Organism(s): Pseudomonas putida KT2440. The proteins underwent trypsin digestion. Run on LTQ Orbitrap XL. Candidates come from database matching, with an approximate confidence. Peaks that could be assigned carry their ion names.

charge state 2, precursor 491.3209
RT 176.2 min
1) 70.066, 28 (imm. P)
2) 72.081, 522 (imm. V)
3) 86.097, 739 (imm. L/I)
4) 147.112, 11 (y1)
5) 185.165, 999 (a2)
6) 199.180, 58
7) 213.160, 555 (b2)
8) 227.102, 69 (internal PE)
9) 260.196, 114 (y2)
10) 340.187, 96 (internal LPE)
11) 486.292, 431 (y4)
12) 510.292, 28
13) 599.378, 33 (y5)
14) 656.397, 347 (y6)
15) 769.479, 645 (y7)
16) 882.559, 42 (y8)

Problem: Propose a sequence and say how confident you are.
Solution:
- VLLGLPELK (99%)

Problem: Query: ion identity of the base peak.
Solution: The peak at m/z 185.165 is the ion a2, which here means the first 2 residues (VL), charge 1+, minus CO.

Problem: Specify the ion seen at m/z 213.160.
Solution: The signal at m/z 213.160 corresponds to b2, namely the first 2 residues (VL), charge 1+.

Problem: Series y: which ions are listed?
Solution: y1, y2, y4, y5, y6, y7 and y8.

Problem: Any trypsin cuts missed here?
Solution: No missed cleavages.